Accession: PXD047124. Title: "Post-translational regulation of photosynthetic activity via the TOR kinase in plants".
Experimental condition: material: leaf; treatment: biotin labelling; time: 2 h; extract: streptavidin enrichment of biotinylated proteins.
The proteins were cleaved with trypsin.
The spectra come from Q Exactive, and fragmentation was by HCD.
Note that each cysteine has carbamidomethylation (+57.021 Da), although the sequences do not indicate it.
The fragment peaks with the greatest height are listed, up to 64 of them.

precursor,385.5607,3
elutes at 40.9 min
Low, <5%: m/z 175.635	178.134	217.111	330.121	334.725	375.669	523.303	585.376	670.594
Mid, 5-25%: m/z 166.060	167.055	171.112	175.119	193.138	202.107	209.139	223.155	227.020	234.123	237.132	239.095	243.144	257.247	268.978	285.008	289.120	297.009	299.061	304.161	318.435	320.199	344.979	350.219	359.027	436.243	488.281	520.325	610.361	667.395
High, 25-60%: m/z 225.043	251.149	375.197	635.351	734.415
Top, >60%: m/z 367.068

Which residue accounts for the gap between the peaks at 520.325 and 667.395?
Taking the difference yields 147.070, in agreement with phenylalanine (F), residue mass 147.068.

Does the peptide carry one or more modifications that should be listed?
No, there is none to report.

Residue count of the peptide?
It contains 10 residues.

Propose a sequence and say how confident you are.
GLLHVFLAER
Confidence in the match: high

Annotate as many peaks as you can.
{"b2": 171.11, "y1": 175.12, "y2": 304.16, "int LHV": 350.22, "y3": 375.20, "y7++": 436.24, "y4": 488.28, "b5": 520.33, "y5": 635.35, "b6": 667.40, "y6": 734.42}

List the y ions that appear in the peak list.
y1, y2, y3, y4, y5, y6 and y7.